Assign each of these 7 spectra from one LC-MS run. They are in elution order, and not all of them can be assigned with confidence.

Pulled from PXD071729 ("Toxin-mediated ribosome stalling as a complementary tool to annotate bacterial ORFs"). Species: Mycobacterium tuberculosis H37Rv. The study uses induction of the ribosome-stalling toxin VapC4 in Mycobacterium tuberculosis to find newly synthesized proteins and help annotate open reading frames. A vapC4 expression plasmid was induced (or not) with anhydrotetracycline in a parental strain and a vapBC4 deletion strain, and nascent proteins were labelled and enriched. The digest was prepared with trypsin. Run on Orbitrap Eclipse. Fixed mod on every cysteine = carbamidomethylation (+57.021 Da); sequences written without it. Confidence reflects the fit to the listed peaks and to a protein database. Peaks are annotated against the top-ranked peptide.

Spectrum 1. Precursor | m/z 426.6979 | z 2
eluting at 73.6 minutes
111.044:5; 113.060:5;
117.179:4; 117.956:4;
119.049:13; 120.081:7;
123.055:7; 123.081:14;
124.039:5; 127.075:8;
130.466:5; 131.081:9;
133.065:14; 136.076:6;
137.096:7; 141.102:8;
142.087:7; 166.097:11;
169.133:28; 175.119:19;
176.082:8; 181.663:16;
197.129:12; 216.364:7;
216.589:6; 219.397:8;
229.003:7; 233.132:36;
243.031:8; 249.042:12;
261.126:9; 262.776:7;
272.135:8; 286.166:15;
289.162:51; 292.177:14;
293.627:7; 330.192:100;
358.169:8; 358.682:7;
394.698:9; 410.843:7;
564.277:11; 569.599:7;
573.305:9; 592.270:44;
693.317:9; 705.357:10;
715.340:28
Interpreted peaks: 175.119 y_1 +R | 289.162 y_2 +N | 592.270 y_5 +STD | 705.357 y_6 +L | 261.126 b_2 +M[Oxidation]L | 272.135 y_2-NH3 | 197.129 b_2-CH4SO | 233.132 a_2 | 394.698 precursor-CH4SO++
Proposed sequence: M[Oxidation]LSTDNR 0.98
Share of listed intensity explained: 30%; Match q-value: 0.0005; Protein's organism: Mycobacterium tuberculosis

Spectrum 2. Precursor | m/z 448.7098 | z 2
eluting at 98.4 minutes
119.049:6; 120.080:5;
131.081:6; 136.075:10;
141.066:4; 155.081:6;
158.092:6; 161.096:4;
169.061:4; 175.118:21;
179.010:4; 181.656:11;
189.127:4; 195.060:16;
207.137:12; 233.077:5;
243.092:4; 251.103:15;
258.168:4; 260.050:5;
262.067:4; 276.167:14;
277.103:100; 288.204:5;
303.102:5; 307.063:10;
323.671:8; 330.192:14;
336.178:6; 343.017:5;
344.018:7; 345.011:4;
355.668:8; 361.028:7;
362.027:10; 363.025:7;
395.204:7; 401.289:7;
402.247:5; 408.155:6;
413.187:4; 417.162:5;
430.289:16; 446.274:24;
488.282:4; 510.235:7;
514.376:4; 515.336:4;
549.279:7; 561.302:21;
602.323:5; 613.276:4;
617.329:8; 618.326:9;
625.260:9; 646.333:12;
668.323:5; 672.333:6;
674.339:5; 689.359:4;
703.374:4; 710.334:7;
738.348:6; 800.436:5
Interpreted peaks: 175.118 y_1 +R | 395.204 y_3 +GY | 510.235 y_4 +D | 625.260 y_5 +D | 738.348 y_6 +L | 158.092 y_1-NH3 | 141.066 b_2-H2O | 131.081 a_2 | 136.075 imm. Y
Proposed sequence: SALDDGYR 0.90
Share of listed intensity explained: 13%; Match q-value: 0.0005; Protein's organism: Mycobacterium tuberculosis

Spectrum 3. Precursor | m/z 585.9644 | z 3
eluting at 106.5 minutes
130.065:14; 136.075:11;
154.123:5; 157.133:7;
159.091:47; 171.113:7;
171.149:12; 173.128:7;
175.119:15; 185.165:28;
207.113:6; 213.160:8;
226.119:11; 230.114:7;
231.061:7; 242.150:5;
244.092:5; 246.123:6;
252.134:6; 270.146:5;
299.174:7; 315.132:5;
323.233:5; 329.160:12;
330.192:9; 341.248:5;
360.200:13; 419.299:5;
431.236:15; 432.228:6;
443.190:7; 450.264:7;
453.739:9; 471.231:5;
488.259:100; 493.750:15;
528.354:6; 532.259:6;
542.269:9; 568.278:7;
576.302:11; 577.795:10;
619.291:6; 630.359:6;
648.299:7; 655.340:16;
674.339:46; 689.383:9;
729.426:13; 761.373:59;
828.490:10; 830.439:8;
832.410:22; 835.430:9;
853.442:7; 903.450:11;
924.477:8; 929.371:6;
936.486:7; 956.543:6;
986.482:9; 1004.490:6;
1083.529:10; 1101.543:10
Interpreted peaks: 175.119 y_1 +R | 360.200 y_3 +AN | 431.236 y_4 +A | 488.259 y_5 +G | 674.339 y_6 +W | 761.373 y_7 +S | 832.410 y_8 +A | 903.450 y_9 +A | 1004.490 y_10 +T | 1101.543 y_11 +P | 213.160 b_2 +LV | 655.340 b_7 | 853.442 b_9 +PT | 924.477 b_10 +A | 471.231 y_5-NH3 | 329.160 y_6-NH3++ | 986.482 y_10-H2O | 493.750 y_10-H2O++ | 1083.529 y_11-H2O | 542.269 y_11-H2O++ | 577.795 y_12-H2O++ | 835.430 b_9-H2O | 185.165 a_2 | 230.114 internal-AAS | 244.092 internal-GGE | 252.134 internal-APT-H2O | 270.146 internal-APT | 315.132 internal-GGEA | 159.091 imm. W
Proposed sequence: LVQGGEAPTAASWGAANR 0.99
Share of listed intensity explained: 66%; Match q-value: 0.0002; Protein's organism: Mycobacterium tuberculosis

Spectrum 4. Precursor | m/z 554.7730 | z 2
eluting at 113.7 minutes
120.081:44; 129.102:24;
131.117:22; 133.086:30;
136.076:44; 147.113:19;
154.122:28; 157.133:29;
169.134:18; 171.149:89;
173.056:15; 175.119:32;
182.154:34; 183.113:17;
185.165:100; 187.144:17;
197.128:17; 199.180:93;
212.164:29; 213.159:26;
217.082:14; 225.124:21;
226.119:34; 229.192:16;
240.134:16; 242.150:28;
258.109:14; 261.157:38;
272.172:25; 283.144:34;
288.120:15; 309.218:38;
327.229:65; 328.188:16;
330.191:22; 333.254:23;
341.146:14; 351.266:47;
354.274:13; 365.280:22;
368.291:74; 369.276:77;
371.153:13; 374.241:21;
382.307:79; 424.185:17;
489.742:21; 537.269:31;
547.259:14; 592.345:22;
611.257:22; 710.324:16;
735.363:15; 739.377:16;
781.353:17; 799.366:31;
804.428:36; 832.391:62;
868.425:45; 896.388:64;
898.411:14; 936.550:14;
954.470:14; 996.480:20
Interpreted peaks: 147.113 y_1 +K | 611.257 y_5 | 710.324 y_6 +V | 781.353 y_7 +A | 896.388 y_8 +D | 213.159 b_2 +LV | 328.188 b_3 +D | 129.102 y_1-H2O | 547.259 y_5-CH4SO | 832.391 y_8-CH4SO | 185.165 a_2
Proposed sequence: LVDAVAMM[Oxidation]DK 0.50; or LVDAVAM[Oxidation]MDK 0.40
Protein's organism: Mycobacterium tuberculosis

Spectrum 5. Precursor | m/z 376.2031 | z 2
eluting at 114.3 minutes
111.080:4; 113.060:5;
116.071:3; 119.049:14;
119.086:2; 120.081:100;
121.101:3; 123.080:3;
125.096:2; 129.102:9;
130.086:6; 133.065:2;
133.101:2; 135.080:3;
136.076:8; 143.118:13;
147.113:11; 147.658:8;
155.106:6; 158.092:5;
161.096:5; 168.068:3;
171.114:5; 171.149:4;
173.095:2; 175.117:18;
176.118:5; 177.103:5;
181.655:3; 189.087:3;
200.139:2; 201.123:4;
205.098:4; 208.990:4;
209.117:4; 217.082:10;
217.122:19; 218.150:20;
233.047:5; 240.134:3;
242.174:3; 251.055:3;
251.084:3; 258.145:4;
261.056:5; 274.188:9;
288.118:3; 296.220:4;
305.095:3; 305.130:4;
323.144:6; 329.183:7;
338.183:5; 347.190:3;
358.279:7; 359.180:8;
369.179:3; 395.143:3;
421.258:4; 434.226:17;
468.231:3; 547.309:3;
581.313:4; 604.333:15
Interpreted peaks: 147.113 y_1 +K | 218.150 y_2 +A | 347.190 y_3 +E | 434.226 y_4 +S | 547.309 y_5 +I | 604.333 y_6 +G | 205.098 b_2 +FG | 129.102 y_1-H2O | 130.086 y_1-NH3 | 200.139 y_2-H2O | 201.123 y_2-NH3 | 329.183 y_3-H2O | 177.103 a_2 | 143.118 internal-GI-CO | 171.114 internal-GI | 189.087 internal-SE-CO | 217.082 internal-SE | 240.134 internal-GIS-H2O | 258.145 internal-GIS | 288.118 internal-SEA | 120.081 imm. F
Proposed sequence: FGISEAK 0.99
Share of listed intensity explained: 53%; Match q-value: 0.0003; Protein's organism: Mycobacterium tuberculosis

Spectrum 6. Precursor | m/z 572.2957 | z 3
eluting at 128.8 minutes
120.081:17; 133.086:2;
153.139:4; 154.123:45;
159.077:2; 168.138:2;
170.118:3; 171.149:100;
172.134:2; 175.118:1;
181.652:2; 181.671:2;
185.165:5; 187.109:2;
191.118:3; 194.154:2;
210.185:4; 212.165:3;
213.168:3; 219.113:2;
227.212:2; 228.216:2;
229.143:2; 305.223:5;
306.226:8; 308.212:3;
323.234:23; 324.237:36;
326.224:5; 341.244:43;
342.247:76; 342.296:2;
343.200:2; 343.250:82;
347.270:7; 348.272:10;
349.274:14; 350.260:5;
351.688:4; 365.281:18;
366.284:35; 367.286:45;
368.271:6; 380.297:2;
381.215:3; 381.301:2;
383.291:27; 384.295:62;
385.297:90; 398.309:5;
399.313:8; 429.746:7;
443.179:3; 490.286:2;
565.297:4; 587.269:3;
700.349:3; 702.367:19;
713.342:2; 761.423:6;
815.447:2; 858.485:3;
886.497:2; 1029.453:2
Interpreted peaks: 490.286 y_4 | 702.367 y_6 +PD | 351.688 y_6++ | 815.447 y_7 +L | 886.497 y_8 +A | 159.077 b_2 +SA | 587.269 b_6 | 700.349 b_7 +L
Proposed sequence: SAEVEALEALPDTEIK 0.90
Share of listed intensity explained: 4%; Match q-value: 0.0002; Protein's organism: Mycobacterium tuberculosis

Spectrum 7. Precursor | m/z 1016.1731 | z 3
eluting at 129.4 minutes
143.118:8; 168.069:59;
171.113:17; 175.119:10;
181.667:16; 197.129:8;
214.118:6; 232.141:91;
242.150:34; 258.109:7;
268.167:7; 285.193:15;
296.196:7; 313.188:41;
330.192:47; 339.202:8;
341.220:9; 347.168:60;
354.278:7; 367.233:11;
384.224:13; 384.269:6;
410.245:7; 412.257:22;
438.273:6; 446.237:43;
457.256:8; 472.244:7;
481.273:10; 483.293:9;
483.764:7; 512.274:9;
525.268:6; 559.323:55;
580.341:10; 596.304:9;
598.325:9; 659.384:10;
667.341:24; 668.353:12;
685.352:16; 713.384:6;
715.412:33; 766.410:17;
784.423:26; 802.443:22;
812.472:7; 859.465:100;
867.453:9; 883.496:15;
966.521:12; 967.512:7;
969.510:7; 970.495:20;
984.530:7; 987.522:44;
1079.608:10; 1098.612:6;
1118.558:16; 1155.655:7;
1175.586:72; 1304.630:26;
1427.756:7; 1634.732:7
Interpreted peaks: 175.119 y_1 +R | 232.141 y_2 +G | 347.168 y_3 +D | 446.237 y_4 +V | 559.323 y_5 +I | 715.412 y_7 +GV | 802.443 y_8 +S | 859.465 y_9 +G | 987.522 y_10 +Q | 1118.558 y_11 +M | 1175.586 y_12 +G | 1304.630 y_13 +E | 1634.732 y_16 +SDQ | 171.113 b_2 +VA | 242.150 b_3 +A | 313.188 b_4 +A | 412.257 b_5 +V | 483.293 b_6 +A | 598.325 b_7 +D | 685.352 b_8 +S | 784.423 b_9 +V | 883.496 b_10 +V | 984.530 b_11 +T | 969.510 y_10-H2O | 970.495 y_10-NH3 | 667.341 b_8-H2O | 766.410 b_9-H2O | 966.521 b_11-H2O | 1079.608 b_12-H2O | 143.118 a_2 | 285.193 a_4 | 214.118 internal-AAA | 258.109 internal-QE
Proposed sequence: VAAAVADSVVTIESVSDQEGMQGSGVIVDGR 0.99
Share of listed intensity explained: 72%; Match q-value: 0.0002; Protein's organism: Mycobacterium tuberculosis